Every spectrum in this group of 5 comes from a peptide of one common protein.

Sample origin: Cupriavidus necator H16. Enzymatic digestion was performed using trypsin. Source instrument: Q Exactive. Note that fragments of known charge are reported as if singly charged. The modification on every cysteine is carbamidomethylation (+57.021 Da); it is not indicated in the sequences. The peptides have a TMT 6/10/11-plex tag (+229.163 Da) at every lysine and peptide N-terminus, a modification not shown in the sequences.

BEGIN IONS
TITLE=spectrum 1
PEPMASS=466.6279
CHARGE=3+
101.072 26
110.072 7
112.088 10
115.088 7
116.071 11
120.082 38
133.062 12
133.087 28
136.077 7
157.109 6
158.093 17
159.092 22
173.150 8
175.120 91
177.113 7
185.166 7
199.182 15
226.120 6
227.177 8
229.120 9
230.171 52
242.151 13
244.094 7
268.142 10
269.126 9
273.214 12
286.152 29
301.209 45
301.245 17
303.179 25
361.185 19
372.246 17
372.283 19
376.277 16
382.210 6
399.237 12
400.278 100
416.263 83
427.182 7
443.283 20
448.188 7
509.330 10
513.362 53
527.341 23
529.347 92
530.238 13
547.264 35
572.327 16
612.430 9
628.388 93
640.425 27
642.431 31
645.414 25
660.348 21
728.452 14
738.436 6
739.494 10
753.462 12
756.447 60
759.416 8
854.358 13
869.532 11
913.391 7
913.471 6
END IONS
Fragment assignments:
m/z 400.28: b2
m/z 628.39: b4
m/z 529.35: y4
m/z 175.12: y1
m/z 416.26: y3
m/z 756.45: b5
m/z 513.36: b3
m/z 230.17: tag ion
m/z 301.21: b1
m/z 642.43: y5
m/z 286.15: y2-NH3
m/z 101.07: Imm-Q
m/z 303.18: y2
m/z 372.28: a2
m/z 158.09: y1-NH3
m/z 199.18: int LI-CO
m/z 728.45: a5
m/z 242.15: int QL
m/z 399.24: y3-NH3
m/z 753.46: y6-NH3
m/z 273.21: a1
m/z 869.53: b6
m/z 112.09: Imm-R-NH3
m/z 229.12: int LD
m/z 227.18: int LI
m/z 244.09: int DQ
m/z 738.44: b5-H2O
m/z 157.11: y1-H2O
Peptide call: AVLDQLILQR
Confidence: near certain

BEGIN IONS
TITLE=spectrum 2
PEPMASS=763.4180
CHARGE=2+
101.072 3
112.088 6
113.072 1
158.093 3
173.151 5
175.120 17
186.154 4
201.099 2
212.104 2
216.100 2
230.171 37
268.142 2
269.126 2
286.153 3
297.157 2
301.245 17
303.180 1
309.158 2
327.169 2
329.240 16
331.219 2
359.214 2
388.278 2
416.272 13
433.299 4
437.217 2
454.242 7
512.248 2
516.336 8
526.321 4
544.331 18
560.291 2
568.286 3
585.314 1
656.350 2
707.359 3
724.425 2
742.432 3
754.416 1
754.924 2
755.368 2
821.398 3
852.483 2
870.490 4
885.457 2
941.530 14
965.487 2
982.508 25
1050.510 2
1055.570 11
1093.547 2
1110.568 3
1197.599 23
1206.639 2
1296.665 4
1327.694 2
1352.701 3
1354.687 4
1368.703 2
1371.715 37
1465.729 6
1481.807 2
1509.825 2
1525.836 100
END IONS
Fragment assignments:
m/z 1525.84: precursor
m/z 230.17: tag ion
m/z 982.51: y9
m/z 1197.60: y11
m/z 544.33: b3
m/z 175.12: y1
m/z 301.25: a1
m/z 329.24: b1
m/z 941.53: b7
m/z 416.27: b2
m/z 1055.57: b8
m/z 516.34: a3
m/z 454.24: y4-NH3
m/z 112.09: Imm-R-NH3
m/z 870.49: b6
m/z 526.32: b3-H2O
m/z 1110.57: y10
m/z 568.29: y5-NH3
m/z 286.15: y2-NH3
m/z 101.07: Imm-Q
m/z 158.09: y1-NH3
m/z 742.43: b5
m/z 297.16: int PAQ
m/z 885.46: y8
m/z 1093.55: y10-NH3
m/z 512.25: int PTQAN
m/z 754.92: precursor-H2O 2+ M+1
m/z 656.35: y6
m/z 309.16: int QPT-H2O
m/z 724.43: b5-H2O
m/z 965.49: y9-NH3
m/z 852.48: b6-H2O
m/z 327.17: int QPT
m/z 216.10: int SQ
m/z 388.28: a2
m/z 212.10: int NP
m/z 1206.64: b10-NH3
m/z 754.42: precursor-H2O 2+
m/z 585.31: y5
m/z 303.18: y2
Peptide call: VSQPTQANPAQR
Confidence: near certain

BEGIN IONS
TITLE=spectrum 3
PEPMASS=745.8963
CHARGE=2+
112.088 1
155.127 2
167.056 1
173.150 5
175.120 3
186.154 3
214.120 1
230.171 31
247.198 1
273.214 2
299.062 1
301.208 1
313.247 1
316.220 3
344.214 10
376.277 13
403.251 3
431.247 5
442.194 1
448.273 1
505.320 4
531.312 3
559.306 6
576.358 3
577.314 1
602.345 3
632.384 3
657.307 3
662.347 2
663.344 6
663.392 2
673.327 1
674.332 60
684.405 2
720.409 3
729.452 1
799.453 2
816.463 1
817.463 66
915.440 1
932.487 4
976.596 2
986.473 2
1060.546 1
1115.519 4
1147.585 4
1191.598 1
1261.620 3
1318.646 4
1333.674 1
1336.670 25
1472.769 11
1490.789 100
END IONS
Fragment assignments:
m/z 1490.79: precursor
m/z 817.46: y6
m/z 674.33: b4
m/z 230.17: tag ion
m/z 376.28: y1
m/z 344.21: b1
m/z 559.31: b3
m/z 431.25: b2
m/z 505.32: y2
m/z 1115.52: b9
m/z 1147.59: y9
m/z 932.49: y7
m/z 316.22: a1
m/z 576.36: y3
m/z 657.31: b4-NH3
m/z 720.41: y5
m/z 403.25: a2
m/z 531.31: a3
m/z 799.45: y6-H2O
m/z 986.47: b8
m/z 663.39: y4
m/z 915.44: b7
m/z 1060.55: y8
m/z 442.19: int PGSAE
Peptide call: NSQDPGSAEK
Confidence: near certain

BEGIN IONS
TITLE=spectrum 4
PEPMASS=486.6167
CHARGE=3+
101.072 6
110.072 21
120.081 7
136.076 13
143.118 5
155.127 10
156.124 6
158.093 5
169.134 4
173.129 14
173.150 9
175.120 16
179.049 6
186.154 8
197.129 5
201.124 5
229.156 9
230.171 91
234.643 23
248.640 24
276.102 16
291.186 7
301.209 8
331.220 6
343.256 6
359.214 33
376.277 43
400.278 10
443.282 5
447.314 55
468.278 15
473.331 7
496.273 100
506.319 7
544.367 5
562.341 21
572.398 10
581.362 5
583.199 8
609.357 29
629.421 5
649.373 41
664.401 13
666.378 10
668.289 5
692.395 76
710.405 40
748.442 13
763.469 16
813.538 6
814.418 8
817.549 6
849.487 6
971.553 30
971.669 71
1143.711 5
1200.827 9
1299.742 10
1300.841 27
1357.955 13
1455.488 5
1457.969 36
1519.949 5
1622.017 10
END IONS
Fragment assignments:
m/z 496.27: b2
m/z 230.17: tag ion
m/z 692.40: b4-H2O
m/z 447.31: y2
m/z 376.28: y1
m/z 649.37: y4
m/z 710.41: b4
m/z 359.21: b1
m/z 609.36: b3
m/z 248.64: b2 2+
m/z 562.34: y3
m/z 110.07: Imm-H
m/z 468.28: a2
m/z 173.13: int TV-CO
m/z 748.44: y5
m/z 331.22: a1
m/z 849.49: y6
m/z 201.12: int TV
m/z 581.36: a3
Peptide call: EHLTVSDAK
Confidence: near certain

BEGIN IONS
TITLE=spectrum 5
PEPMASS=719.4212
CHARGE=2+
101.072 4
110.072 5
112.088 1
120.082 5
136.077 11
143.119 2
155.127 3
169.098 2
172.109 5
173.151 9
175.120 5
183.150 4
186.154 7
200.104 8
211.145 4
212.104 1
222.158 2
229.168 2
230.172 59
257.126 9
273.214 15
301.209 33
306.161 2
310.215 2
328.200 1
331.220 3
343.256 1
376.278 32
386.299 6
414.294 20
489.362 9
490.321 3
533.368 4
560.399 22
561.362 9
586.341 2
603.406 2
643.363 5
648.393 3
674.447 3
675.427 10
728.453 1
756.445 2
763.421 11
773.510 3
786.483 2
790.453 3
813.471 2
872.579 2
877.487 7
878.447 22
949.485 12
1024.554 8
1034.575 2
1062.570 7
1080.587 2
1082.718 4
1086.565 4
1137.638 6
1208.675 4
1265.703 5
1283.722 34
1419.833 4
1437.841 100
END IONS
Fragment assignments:
m/z 1437.84: precursor
m/z 230.17: tag ion
m/z 301.21: b1
m/z 376.28: y1
m/z 878.45: b6
m/z 560.40: y3
m/z 414.29: b2
m/z 273.21: a1
m/z 949.49: b7
m/z 763.42: b5
m/z 675.43: y4
m/z 561.36: b3
m/z 489.36: y2
m/z 1024.55: y7
m/z 1062.57: b8
m/z 877.49: y6
m/z 386.30: a2
m/z 1137.64: y8
m/z 120.08: Imm-F
m/z 533.37: a3
m/z 790.45: y5
m/z 648.39: b4
m/z 1034.58: a8
Peptide call: ALFSDDAIK
Confidence: near certain

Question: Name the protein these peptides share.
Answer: Periplasmic chaperone PpiD (H16_A1499, Q0KBJ0).

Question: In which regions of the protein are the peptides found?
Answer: AVLDQLILQR (87-96), EHLTVSDAK (105-113), NSQDPGSAEK (319-328), ALFSDDAIK (459-467), VSQPTQANPAQR (589-600).

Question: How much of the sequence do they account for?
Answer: The covered part amounts to 50 of 644 residues (8%).